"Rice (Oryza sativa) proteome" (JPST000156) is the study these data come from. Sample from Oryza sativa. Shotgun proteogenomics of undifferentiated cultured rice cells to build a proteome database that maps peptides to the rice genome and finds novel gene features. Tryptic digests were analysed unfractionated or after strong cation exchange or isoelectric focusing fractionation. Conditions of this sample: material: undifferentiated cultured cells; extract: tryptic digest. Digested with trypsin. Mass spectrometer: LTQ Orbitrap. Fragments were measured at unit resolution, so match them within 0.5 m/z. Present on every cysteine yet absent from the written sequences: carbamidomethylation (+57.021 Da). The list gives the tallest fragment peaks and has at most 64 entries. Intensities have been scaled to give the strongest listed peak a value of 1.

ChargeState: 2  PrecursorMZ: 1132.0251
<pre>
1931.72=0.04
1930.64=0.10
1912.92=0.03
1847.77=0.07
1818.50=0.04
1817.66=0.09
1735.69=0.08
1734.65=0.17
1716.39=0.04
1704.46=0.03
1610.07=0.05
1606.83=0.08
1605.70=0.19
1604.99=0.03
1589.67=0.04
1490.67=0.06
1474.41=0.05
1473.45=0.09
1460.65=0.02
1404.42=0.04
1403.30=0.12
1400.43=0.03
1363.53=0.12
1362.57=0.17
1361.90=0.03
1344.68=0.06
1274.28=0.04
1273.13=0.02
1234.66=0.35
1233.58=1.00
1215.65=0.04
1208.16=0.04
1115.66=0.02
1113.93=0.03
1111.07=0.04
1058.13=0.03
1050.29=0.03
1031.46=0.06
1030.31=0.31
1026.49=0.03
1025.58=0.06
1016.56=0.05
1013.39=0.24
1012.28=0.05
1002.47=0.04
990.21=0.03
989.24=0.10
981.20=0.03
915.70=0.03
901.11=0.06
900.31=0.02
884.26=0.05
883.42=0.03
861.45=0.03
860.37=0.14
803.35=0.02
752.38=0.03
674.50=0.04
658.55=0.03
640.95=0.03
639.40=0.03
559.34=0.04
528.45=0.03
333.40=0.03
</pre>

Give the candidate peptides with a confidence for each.
VNAMIEDQEPFEGEDLLDAK - 0.99

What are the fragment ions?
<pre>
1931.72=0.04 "b17 iso1"
1930.64=0.10 "b17"
1912.92=0.03 "b17-H2O"
1847.77=0.07 "y16"
1818.50=0.04 "b16 iso1"
1817.66=0.09 "b16"
1735.69=0.08 "y15 iso1"
1734.65=0.17 "y15"
1716.39=0.04 "none"
1704.46=0.03 "b15"
1610.07=0.05 "none"
1606.83=0.08 "y14 iso1"
1605.70=0.19 "y14"
1604.99=0.03 "none"
1589.67=0.04 "b14"
1490.67=0.06 "y13"
1474.41=0.05 "y13-NH3 iso1"
1473.45=0.09 "y13-NH3"
1460.65=0.02 "b13"
1404.42=0.04 "b12 iso1"
1403.30=0.12 "b12"
1400.43=0.03 "none"
1363.53=0.12 "y12 iso1"
1362.57=0.17 "y12"
1361.90=0.03 "none"
1344.68=0.06 "none"
1274.28=0.04 "b11"
1273.13=0.02 "none"
1234.66=0.35 "y11 iso1"
1233.58=1.00 "y11"
1215.65=0.04 "none"
1208.16=0.04 "none"
1115.66=0.02 "none"
1113.93=0.03 "none"
1111.07=0.04 "none"
1058.13=0.03 "none"
1050.29=0.03 "none"
1031.46=0.06 "b9 iso1"
1030.31=0.31 "b9"
1026.49=0.03 "none"
1025.58=0.06 "y18++"
1016.56=0.05 "none"
1013.39=0.24 "b9-NH3"
1012.28=0.05 "b9-H2O"
1002.47=0.04 "a9"
990.21=0.03 "y9 iso1"
989.24=0.10 "y9"
981.20=0.03 "none"
915.70=0.03 "none"
901.11=0.06 "b8"
900.31=0.02 "none"
884.26=0.05 "b8-NH3"
883.42=0.03 "b8-H2O"
861.45=0.03 "y8 iso1"
860.37=0.14 "y8"
803.35=0.02 "y7"
752.38=0.03 "none"
674.50=0.04 "y6"
658.55=0.03 "none"
640.95=0.03 "none"
639.40=0.03 "none"
559.34=0.04 "y5"
528.45=0.03 "none"
333.40=0.03 "none"
</pre>

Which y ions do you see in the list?
y5, y6, y7, y8, y9, y11, y12, y13, y14, y15, y16 and y18.

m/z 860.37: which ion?
m/z 860.37 is y8: the last 8 residues (GEDLLDAK), charge 1+.

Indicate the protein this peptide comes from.
Elongation factor 1-gamma 3 (Os06g0571400, Q5Z627), residues 394 to 413; number of other genes with the same peptide: 1.